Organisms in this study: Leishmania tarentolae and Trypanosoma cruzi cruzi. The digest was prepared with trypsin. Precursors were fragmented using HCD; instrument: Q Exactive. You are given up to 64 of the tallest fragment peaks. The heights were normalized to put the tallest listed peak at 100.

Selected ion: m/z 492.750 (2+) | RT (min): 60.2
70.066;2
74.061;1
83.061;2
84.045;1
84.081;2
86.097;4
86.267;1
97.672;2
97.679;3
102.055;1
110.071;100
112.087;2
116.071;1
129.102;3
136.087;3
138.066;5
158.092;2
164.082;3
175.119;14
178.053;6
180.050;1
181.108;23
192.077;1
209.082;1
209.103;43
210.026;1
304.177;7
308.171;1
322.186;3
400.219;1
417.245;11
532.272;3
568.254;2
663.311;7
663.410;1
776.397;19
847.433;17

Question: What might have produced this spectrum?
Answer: HALMDLER
Assignment confidence: 99%

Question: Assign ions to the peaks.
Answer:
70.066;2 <unknown>
74.061;1 <unknown>
83.061;2 <unknown>
84.045;1 <Imm-E-H2O>
84.081;2 <unknown>
86.097;4 <Imm-L/I>
86.267;1 <unknown>
97.672;2 <unknown>
97.679;3 <unknown>
102.055;1 <Imm-E>
110.071;100 <Imm-H>
112.087;2 <Imm-R-NH3>
116.071;1 <unknown>
129.102;3 <unknown>
136.087;3 <unknown>
138.066;5 <unknown>
158.092;2 <y1-NH3>
164.082;3 <unknown>
175.119;14 <y1>
178.053;6 <unknown>
180.050;1 <unknown>
181.108;23 <a2>
192.077;1 <unknown>
209.082;1 <unknown>
209.103;43 <b2>
210.026;1 <unknown>
304.177;7 <b3-H2O>
308.171;1 <unknown>
322.186;3 <b3>
400.219;1 <y3-NH3>
417.245;11 <y3>
532.272;3 <y4>
568.254;2 <b5>
663.311;7 <y5>
663.410;1 <unknown>
776.397;19 <y6>
847.433;17 <y7>

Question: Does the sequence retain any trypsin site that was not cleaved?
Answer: It has none.

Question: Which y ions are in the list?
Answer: y1, y3, y4, y5, y6 and y7.

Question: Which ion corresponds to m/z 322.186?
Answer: Peak at m/z 322.186, assigned b3: the first 3 residues (HAL), charge 1+.